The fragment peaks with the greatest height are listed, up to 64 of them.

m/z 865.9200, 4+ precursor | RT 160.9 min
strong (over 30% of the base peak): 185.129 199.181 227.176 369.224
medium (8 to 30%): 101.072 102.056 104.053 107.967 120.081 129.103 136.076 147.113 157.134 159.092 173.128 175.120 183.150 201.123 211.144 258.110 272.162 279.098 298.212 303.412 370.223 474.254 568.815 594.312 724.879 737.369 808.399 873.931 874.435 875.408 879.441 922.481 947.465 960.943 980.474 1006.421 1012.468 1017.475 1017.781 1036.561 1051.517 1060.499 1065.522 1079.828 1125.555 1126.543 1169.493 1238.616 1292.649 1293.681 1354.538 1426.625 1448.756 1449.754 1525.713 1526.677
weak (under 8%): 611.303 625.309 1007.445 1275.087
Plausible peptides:
#1 LIALSIDSVEDHLAWSKDINAYNC[+57.0215]EEPTEK	very likely
Modified residues: carbamidomethylation on C24; Intensity explained: 37%; Bonds covered: 10 of 29; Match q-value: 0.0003; Organism: Homo sapiens; Residues whose order the peaks leave open: S5-V9, E10-H12, L13-I19, N20-A21, N23-E26, P27-E29
Assigned peaks: immonium E at 102.056 | y(1)-H2O at 129.103 | immonium Y at 136.076 | y(1) at 147.113 | immonium W at 159.092 | a(2) at 199.181 | b(2) at 227.176 | int(ALS) at 272.162 | b(3) at 298.212 | y(4) at 474.254 | y(8) at 1006.421 | y(26)+++ at 1017.475 | y(9) at 1169.493 | y(21)++ at 1275.087 | b(12) at 1293.681 | y(11) at 1354.538 | y(26)++ at 1525.713

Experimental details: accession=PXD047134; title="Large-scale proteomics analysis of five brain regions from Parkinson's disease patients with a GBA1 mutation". Origin (species): Homo sapiens. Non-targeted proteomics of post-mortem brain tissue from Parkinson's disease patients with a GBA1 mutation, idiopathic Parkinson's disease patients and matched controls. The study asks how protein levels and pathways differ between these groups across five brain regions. Experimental condition: material: brain tissue; clinical group: idiopathic Parkinson's disease. The digesting enzyme was trypsin. Fragmentation: HCD; instrument: Q Exactive HF.